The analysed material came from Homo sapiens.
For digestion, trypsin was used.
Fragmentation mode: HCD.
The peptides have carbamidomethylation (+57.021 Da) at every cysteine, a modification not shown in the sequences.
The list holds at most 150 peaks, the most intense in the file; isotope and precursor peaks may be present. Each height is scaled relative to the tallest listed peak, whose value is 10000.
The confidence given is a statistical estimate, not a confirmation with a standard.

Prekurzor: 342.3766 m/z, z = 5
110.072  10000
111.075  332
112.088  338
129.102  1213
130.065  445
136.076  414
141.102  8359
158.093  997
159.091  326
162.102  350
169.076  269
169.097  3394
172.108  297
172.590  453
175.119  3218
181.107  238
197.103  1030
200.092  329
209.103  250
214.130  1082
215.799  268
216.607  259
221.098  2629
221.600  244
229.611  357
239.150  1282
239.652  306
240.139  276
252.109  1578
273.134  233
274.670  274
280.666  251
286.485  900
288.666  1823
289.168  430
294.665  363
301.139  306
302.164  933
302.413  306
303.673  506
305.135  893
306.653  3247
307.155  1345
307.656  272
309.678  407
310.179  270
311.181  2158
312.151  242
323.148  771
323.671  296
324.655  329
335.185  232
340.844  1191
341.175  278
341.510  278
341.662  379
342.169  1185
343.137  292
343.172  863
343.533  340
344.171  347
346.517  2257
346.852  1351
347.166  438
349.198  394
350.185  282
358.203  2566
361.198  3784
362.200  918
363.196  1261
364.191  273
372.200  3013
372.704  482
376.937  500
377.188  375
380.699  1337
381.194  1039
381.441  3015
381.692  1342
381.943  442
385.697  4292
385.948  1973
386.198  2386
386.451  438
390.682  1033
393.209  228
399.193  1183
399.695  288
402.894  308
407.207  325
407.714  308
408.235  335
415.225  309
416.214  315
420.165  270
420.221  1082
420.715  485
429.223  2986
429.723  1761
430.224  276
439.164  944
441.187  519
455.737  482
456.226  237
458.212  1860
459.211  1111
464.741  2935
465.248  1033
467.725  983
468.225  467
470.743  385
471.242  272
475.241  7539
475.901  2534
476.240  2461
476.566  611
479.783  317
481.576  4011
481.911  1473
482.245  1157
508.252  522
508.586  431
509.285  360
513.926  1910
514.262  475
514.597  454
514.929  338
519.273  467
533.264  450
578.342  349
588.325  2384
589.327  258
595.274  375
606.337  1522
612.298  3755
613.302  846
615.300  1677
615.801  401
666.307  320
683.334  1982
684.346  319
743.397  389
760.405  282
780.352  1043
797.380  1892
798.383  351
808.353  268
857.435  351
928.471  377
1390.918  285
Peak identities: y1+ +R 175.119, y2+ +W 361.198, y3+ +N 475.241, y4+ +H 612.298, y4++ 306.653, y5+ +A 683.334, y6+ +N 797.380, y6++ 399.193, y7++ +H 467.725, y7+++ 312.151, y10++ +PPT 615.300, y12+++ +GR 481.576, y13+++ +P 513.926, b2+ +PA 169.097, b5++ +PGR 240.139, b6++ +P 288.666, y1-NH3+ 158.093, y2-NH3+ 344.171, y2-NH3++ 172.590, y3-NH3+ 458.212, y3-NH3++ 229.611, y4-NH3+ 595.274, y5-NH3+ 666.307, y6-NH3+ 780.352, y6-NH3++ 390.682, y11-H2O++ 684.346, a2+ 141.102, AH-CO internal 181.107, AH internal 209.103, GR internal 214.130, HN internal 252.109, PGR internal 311.181, HNA internal 323.148, PGRP internal 408.235, PGRPPT internal 606.337, immonium H 110.072, immonium R-NH3 112.088, immonium W 159.091, immonium H iso1 111.075, b6++ iso1 289.168, y4++ iso1 307.155, y4++ iso2 307.656, y2+ iso1 362.200, y6++ iso1 399.695, y3-NH3+ iso1 459.211, y7++ iso1 468.225, y3+ iso1 476.240, y12+++ iso1 481.911, y12+++ iso2 482.245, y13+++ iso1 514.262, y13+++ iso2 514.597, y13+++ iso3 514.929, y4+ iso1 613.302, y10++ iso1 615.801, y6+ iso1 798.383
Leading candidate: PAPGRPPTHNAHNWR
Reliability: very high, 99%
PTMs: none; Molecular formula: C75H110N28O19; Monoisotopic mass: 1706.8502 Da; Explained intensity: 54%; Cleavages seen: 11 of 14; Protein: Soluble calcium-activated nucleotidase 1 (CANT1, Q8WVQ1); Location: 64-78; Measured neutral mass: 1706.847 Da; Order taken from the database: P1-A2, G4-R5, P7-T8